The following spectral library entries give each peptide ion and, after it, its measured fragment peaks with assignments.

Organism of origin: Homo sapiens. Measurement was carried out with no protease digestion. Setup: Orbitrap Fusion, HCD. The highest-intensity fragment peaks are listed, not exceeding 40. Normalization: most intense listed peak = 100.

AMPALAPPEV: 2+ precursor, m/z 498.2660
(441.235,100) y4
(555.297,45) b6
(118.086,42) y1
(86.096,33) Imm-L/I
(129.102,32)
(353.219,30) PALA internal
(127.087,29)
(173.128,28)
(84.081,27)
(169.097,24) PA internal
(709.422,24)
(676.366,23)
(450.271,21) PALAP internal
(282.181,21) PAL internal
(344.182,21) y3
(286.176,20)
(512.272,20) y5
(175.090,19) a2
(324.156,19) PPE internal
(794.448,18) y8 isotope
(793.445,17) y8
(397.227,17)
(227.103,15) PE internal
(200.139,15)
(484.259,15) b5
(187.144,13)
(141.102,12) PA-CO internal
(201.123,12)
(878.446,11) b9
(229.118,11) y2-H2O
(681.427,10)
(539.291,10)
(424.256,9)
(203.085,9) b2
(782.440,9)
(708.419,9)
(195.113,9) PP internal
(538.288,8)
(228.134,7)
(877.449,7)
ID confidence: 99%

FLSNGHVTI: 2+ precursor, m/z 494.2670
(120.081,100) Imm-F
(727.373,62) y7
(233.165,57) a2
(86.096,45) Imm-L/I
(261.160,24) b2
(396.163,20) SNGH internal
(110.071,19) Imm-H
(368.168,14)
(485.262,13) prec-H2O++
(467.236,9)
(233.150,7) y2
(132.102,7) y1
(596.279,7)
(840.456,6) y8
(351.141,6)
(428.719,6) b8++
(709.363,6) y7-H2O
(167.093,5) GH-CO internal
(195.088,5) GH internal
(744.424,5)
(856.431,5) b8
(755.383,4) b7
(640.341,4) y6
(237.134,4) HV internal
(309.131,4) NGH internal
(209.140,4) HV-CO internal
(526.299,3) y5
(294.156,3) GHV internal
(578.268,3)
(608.316,3)
(350.157,3)
(509.247,3)
(656.316,3) b6
(173.128,3) LS-CO internal
(201.123,3) LS internal
(379.136,2)
(180.077,2)
(710.357,2)
(348.192,2) b3
(857.509,2)
ID confidence: 99%

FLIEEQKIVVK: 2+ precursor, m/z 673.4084
(233.165,100) a2
(120.081,99) Imm-F
(261.160,67) b2
(972.572,67) y8
(1085.655,62) y9
(129.102,44) y1-H2O
(543.332,38) y9++
(843.529,29) y7
(147.113,23) y1
(246.181,22) y2
(240.134,20)
(1100.634,17) b9
(1001.565,16) b8
(628.330,16)
(243.134,15) IE internal
(741.414,15)
(345.249,13) y3
(130.086,13) y1-NH3
(714.487,13) y6
(610.319,13)
(599.875,12) y10++
(840.482,12)
(239.150,12)
(549.285,11)
(199.180,11)
(727.397,11)
(215.139,10) IE-CO internal
(369.140,10)
(458.334,10) y4
(939.549,10)
(258.108,9) EQ internal
(826.468,8)
(586.429,8) y5
(241.082,8)
(374.244,8) b3
(954.560,7) y8-H2O
(1199.707,7) b10
(372.177,7) IEE internal
(257.161,7) QK internal
(888.482,7) b7
ID confidence: 99%